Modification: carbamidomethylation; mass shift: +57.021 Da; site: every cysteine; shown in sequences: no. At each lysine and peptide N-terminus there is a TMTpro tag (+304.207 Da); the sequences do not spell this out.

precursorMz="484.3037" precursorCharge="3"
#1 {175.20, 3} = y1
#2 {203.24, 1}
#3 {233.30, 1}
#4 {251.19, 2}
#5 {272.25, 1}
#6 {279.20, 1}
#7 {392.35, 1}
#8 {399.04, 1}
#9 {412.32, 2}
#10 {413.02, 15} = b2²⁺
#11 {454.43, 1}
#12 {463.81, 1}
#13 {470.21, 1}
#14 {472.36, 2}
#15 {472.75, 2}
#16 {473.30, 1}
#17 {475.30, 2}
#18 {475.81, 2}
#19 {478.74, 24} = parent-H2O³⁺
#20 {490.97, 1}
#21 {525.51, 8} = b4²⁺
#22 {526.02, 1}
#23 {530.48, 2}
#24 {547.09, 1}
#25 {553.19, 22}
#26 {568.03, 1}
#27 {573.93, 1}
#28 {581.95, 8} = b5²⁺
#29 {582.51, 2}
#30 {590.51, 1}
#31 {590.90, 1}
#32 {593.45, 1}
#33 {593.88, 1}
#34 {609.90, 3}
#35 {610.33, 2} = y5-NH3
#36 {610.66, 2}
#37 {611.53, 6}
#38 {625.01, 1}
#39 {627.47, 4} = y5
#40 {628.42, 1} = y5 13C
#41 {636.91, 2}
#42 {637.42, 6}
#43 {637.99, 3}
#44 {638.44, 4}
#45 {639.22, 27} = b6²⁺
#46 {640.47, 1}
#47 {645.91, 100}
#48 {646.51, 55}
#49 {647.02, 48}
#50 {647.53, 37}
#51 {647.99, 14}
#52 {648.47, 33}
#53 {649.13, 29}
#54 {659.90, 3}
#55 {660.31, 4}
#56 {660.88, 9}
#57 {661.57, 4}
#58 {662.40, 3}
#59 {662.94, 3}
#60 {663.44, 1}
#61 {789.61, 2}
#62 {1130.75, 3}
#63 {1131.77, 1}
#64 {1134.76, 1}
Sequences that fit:
  SKPQLNR (high, 90%)
Modifications: only the fixed ones | Theoretical neutral mass: 1449.8913 Da | Matched intensity: 17% | Backbone bonds with an ion: 4 of 6 | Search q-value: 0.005 | Protein: Large ribosomal subunit protein mL66 (MRPS18A, Q9NVS2) | Organism: Homo sapiens | Neutral mass: 1449.889 Da | Order taken from the database: S1-K2, P3-Q4

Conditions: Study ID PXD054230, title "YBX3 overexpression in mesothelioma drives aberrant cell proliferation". Origin (species): Homo sapiens. The study examines changes in RNA-binding proteins in malignant pleural mesothelioma using orthogonal organic phase separation (OOPS). Interfaces (RNA-bound proteins) and inputs (total proteome) of three patient-derived mesothelioma cell lines and healthy primary control cells grown under standard conditions were TMT-multiplexed and analysed, with each deposited result covering all cell lines. Digest: trypsin. The instrument was Orbitrap Fusion Lumos, and the fragmentation method was CID. MS2 resolution: low (0.5 m/z tolerance).